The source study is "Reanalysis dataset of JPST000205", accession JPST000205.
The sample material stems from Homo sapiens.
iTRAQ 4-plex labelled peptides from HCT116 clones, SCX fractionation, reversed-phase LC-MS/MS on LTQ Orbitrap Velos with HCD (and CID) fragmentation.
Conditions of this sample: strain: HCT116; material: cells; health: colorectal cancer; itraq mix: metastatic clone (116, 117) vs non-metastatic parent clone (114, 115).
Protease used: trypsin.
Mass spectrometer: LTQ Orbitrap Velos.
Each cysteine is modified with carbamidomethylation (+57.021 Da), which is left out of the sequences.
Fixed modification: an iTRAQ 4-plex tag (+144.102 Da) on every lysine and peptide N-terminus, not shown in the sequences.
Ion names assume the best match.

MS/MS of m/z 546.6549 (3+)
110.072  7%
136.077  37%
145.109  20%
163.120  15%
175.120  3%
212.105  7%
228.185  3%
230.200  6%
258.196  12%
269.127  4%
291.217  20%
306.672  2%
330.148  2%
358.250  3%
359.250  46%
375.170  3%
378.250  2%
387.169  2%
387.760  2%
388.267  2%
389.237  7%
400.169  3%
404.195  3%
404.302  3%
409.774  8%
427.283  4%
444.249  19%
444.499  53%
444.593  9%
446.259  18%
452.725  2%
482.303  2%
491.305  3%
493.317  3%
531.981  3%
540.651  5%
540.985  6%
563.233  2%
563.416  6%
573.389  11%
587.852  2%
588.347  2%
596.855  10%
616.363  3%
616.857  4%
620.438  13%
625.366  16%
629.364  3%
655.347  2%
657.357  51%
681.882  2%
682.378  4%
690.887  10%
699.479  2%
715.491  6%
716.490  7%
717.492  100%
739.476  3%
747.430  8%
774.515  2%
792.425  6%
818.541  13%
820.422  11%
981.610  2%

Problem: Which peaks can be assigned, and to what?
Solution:
291.217 → y1 +K
563.416 → y2 +K
620.438 → y3 +G
717.492 → y4 +P
359.250 → y4 2+
818.541 → y5 +T
409.774 → y5 2+
981.610 → y6 +Y
491.305 → y6 2+
596.855 → y8 2+ +PN
625.366 → y9 2+ +G
690.887 → y10 2+ +M
258.196 → b1 +I
389.237 → b2 +M
446.259 → b3 +G
657.357 → b5 +PN
820.422 → b6 +Y
699.479 → y4-H2O
482.303 → y6-H2O 2+
587.852 → y8-H2O 2+
588.347 → y8-NH3 2+
616.363 → y9-H2O 2+
616.857 → y9-NH3 2+
681.882 → y10-H2O 2+
682.378 → y10-NH3 2+
230.200 → a1
629.364 → a5
792.425 → a6
540.651 → precursor-H2O 3+
540.985 → precursor-NH3 3+
212.105 → internal-PN
269.127 → internal-GPN
375.170 → internal-PNY
400.169 → internal-MGPN
427.283 → internal-PGK
136.077 → immonium Y
145.109 → whole tag

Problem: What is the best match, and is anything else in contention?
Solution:
* IMGPNYTPGKK [99%]